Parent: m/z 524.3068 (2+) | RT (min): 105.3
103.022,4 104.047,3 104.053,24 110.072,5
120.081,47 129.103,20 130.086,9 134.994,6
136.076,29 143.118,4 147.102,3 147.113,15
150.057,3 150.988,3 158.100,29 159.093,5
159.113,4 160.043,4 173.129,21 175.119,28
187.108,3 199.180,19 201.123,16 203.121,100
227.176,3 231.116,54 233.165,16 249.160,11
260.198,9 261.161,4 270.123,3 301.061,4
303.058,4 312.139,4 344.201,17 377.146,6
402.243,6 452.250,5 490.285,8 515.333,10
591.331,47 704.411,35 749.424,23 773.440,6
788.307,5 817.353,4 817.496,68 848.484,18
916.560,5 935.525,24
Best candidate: MVLLTMIAR [0.99]
Mods: none
Molecular formula: C46H86N12O11S2
Calculated mass: 1046.5980 Da
Protein's organism: Homo sapiens
Neutral mass: 1046.599 Da
Peak identities:
175.119,y1 +R
490.285,y4 +MIA
591.331,y5 +T
704.411,y6 +L
817.496,y7 +L
916.560,y8 +V
231.116,b2 +MV
344.201,b3 +L
203.121,a2
199.180,internal LL-CO
227.176,internal LL
104.053,imm. M

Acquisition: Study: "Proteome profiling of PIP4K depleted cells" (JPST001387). The sample analysed here came from Homo sapiens. Conditions of this sample: strain: U2OS; material: cells. Cleavage enzyme: trypsin. Spectra were acquired on Q Exactive.